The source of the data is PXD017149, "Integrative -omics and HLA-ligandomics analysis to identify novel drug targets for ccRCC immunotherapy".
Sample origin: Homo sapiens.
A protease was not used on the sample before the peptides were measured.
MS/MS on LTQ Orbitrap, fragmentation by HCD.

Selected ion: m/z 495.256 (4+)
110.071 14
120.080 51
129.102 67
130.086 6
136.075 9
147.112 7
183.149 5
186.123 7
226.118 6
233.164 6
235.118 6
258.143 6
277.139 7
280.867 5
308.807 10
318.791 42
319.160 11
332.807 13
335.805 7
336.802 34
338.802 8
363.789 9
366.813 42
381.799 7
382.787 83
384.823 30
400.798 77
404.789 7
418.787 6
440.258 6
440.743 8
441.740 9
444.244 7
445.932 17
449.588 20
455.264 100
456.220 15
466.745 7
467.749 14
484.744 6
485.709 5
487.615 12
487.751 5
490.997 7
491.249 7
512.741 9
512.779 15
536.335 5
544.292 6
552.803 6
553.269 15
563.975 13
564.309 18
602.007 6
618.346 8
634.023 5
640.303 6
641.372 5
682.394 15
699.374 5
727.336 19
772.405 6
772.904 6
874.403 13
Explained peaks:
319.160 → y3
456.220 → y4
553.269 → y5
277.139 → y5(2+)
640.303 → y6
727.336 → y7
874.403 → y8
552.803 → b9(2+)
226.118 → b2-18
487.751 → b8-17(2+)
544.292 → b9-17(2+)
490.997 → prec-17(4+)
110.071 → imm(H)
120.080 → imm(F)
491.249 → prec-17(4+) 13C
Candidates, best first: {"KDKSKEFQLFSSPHGKD": "fairly confident, 90%"}
Monoisotopic mass: 1976.9956 Da; Matched intensity: 18%; Protein's organism: Homo sapiens